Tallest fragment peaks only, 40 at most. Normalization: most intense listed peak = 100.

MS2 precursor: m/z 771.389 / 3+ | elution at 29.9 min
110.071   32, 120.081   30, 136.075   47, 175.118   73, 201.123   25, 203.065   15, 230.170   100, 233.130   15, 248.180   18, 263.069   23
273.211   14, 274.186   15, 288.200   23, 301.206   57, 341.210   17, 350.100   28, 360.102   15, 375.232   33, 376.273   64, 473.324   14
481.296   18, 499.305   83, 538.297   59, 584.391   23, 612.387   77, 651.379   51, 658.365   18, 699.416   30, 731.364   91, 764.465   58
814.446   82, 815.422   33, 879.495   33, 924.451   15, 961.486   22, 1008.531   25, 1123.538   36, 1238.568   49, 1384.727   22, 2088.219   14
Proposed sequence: [TMT6plex]-APTISDM[Oxidation]LDDEDLLYTVR (confidence 99%)
PTMs: a TMT 6/10/11-plex tag on the N-terminus and oxidation on M7
Intensity explained: 67%
Backbone bonds with an ion: 14 of 17
Observed mass: 2311.145 Da
Order taken from the database: P2-T3, L8-D10
Identified fragments: 175.118 (y1); 274.186 (y2); 375.232 (y3); 538.297 (y4); 651.379 (y5); 764.465 (y6); 879.495 (y7); 1008.531 (y8); 301.206 (b1); 499.305 (b3); 612.387 (b4); 699.416 (b5); 814.446 (b6); 961.486 (b7); 481.296 (b3-H2O); 273.211 (a1); 584.391 (a4); 201.123 (int. IS); 203.065 (int. SD); 263.069 (int. DM[Oxidation]); 350.100 (int. SDM[Oxidation]); 360.102 (int. DDE); 136.075 (imm(Y)); 230.170 (tag ion)

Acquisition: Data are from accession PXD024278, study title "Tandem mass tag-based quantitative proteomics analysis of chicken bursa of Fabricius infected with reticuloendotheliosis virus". The sample was obtained from Gallus gallus. Sample conditions: strain: specific-pathogen-free chicken; material: bursa of Fabricius; fraction: 5. Proteins were cut into peptides with trypsin. Instrument used: Q Exactive Plus. Fragmentation used: HCD.